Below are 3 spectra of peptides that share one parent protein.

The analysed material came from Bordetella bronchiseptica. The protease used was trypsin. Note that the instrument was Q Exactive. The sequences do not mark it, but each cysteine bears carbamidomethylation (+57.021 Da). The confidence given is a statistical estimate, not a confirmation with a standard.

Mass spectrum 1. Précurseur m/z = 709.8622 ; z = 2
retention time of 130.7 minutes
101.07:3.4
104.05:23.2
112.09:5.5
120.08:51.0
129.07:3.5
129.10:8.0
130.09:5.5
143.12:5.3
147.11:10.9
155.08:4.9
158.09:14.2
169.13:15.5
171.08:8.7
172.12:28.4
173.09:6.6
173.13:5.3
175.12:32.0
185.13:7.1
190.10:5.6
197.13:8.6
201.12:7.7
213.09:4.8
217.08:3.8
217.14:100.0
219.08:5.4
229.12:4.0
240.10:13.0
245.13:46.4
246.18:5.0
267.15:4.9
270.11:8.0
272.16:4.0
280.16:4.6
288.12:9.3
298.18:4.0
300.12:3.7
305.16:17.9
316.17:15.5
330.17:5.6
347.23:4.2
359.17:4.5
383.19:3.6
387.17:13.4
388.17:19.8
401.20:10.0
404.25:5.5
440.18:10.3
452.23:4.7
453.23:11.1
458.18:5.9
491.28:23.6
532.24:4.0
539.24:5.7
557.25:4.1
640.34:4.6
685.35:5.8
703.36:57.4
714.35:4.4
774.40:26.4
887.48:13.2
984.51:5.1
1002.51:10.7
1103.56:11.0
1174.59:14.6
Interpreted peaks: imm M 104.05, y1-H2O 129.10, y1-NH3 130.09, y1 147.11, int AT-H2O 155.08, int AT 173.09, int TV-CO 173.13, int LA 185.13, int TV 201.12, int PD 213.09, int TD 217.08, a2 217.14, int DL 229.12, b2 245.13, y2 246.18, int ATD-H2O 270.11, int ATD 288.12, int PDS 300.12, b3 316.17, int TDL 330.17, y3 347.23, int LATD 401.20, y4 404.25, int PDSGT 458.18, y5 491.28, b5 532.24, int PDSGTV 557.25, y7-H2O 685.35, y7 703.36, y8 774.40, y9 887.48, y10 1002.51, y11 1103.56, y12 1174.59
Peptide call: MLATDLAPDSGTVK
Match confidence: very high

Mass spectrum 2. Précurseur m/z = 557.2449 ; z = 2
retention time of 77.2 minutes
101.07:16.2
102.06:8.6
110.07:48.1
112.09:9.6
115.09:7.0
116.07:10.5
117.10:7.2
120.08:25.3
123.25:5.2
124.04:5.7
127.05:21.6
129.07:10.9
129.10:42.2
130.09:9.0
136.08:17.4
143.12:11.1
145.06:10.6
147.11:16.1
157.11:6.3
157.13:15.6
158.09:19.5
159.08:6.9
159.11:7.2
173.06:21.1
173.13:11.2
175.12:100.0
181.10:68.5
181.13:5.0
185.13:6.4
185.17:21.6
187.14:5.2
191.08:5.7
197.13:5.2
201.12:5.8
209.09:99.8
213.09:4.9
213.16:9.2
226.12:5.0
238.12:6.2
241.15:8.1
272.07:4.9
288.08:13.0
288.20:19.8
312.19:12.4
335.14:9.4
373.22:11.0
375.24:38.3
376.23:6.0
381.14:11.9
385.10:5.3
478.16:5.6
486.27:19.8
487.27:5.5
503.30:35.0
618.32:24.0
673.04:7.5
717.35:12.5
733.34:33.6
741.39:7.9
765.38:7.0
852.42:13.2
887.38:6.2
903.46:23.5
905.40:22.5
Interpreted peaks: imm Q 101.07, imm R-NH3 112.09, int GD-CO 145.06, y1-H2O 157.11, y1-NH3 158.09, int GD 173.06, int SI-CO 173.13, y1 175.12, a2 181.10, b2-H2O 191.08, int SI 201.12, b2 209.09, a3 238.12, int GDD 288.08, y2 288.20, y3 375.24, b4 381.14, b5-H2O 478.16, y4-NH3 486.27, y4 503.30, y5 618.32, y6 733.34, y8-H2O 887.38, y8 905.40
Peptide call: [Gln->pyro-Glu]-QPGDDDQSIR
Match confidence: very high

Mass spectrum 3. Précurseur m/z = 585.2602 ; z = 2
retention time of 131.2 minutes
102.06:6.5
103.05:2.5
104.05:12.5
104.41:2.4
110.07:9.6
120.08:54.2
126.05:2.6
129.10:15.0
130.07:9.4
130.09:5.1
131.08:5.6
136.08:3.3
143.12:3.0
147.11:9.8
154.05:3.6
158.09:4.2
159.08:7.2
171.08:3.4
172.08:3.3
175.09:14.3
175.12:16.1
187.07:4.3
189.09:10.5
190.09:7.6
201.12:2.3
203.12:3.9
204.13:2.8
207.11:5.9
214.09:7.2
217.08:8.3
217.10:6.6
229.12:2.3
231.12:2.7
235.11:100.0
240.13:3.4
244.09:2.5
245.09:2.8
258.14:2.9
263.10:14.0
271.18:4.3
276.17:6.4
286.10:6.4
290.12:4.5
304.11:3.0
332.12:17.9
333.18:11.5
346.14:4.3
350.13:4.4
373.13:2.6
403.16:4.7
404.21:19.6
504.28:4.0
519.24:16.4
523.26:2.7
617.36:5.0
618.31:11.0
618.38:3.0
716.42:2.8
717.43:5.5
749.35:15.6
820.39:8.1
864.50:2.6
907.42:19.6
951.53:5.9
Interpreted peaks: imm E 102.06, imm M 104.05, imm F 120.08, y1-H2O 129.10, y1-NH3 130.09, int SA-CO 131.08, y1 147.11, int SA 159.08, int DA 187.07, int MV-CO 203.12, int MV 231.12, a2 235.11, int DAG 244.09, b2-H2O 245.09, y2-H2O 258.14, b2 263.10, int SAM 290.12, b3-H2O 332.12, y3 333.18, int MVD 346.14, b3 350.13, int DAGE 373.13, b4-H2O 403.16, y4 404.21, y5 519.24, y6 618.31, y7 749.35, y8 820.39, y9 907.42
Peptide call: DFSAMVDAGEK
Match confidence: very high
Probable second peptide in the scan: SESFVLVETR, 2+, precursor 583.80. Ions: y1 175.12, b2 217.08, y2 276.17, b3 304.11, y4 504.28, y5 617.36, y6 716.42

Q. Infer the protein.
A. ABC transporter, ATP-binding protein YbiT (L490_2851, A0ABR4RD17).

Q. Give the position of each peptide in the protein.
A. DFSAMVDAGEK (338-348), MLATDLAPDSGTVK (365-378), QPGDDDQSIR (412-421).

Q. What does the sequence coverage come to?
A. Coverage = 35/534 residues = 7%.